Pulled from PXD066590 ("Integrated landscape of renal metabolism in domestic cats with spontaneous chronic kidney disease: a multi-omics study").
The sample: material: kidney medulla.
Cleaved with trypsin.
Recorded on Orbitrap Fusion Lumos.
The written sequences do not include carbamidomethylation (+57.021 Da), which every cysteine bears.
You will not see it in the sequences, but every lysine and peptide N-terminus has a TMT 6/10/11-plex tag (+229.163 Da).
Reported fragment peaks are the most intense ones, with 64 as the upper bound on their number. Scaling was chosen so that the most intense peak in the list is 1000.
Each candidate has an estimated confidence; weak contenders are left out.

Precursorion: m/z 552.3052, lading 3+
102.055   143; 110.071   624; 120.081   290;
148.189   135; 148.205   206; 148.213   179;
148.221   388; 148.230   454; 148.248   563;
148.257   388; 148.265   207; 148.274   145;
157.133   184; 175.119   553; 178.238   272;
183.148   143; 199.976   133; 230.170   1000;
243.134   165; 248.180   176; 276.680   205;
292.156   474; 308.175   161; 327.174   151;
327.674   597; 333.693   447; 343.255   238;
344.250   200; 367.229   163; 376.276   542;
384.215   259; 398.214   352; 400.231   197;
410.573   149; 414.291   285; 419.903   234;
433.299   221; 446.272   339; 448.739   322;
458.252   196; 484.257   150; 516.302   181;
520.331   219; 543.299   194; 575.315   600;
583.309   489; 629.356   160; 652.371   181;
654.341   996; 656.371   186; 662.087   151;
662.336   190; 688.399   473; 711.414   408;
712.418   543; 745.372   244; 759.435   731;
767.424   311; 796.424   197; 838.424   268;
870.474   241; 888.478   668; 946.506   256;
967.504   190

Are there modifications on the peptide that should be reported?
No.

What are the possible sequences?
HSEALEALETGIR - secure

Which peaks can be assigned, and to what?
{"intact tag": 230.17, "b4": 654.34, "y7": 759.44, "y8": 888.48, "Imm-H": 110.07, "y5": 575.32, "b4²⁺": 327.67, "y1": 175.12, "b3": 583.31, "b3²⁺": 292.16, "y6": 688.40, "y4": 446.27, "b6²⁺": 448.74, "b5": 767.42, "b5²⁺": 384.22, "y8-H2O": 870.47, "b7": 967.50, "internal-LE": 243.13, "b1": 367.23, "b7²⁺": 484.26, "Imm-E": 102.06}

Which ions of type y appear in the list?
y1, y4, y5, y6, y7 and y8.

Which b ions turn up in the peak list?
b1, b3, b4, b5, b6 and b7.

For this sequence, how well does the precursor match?
Theoretical m/z 552.3036; mass error +2.9 ppm.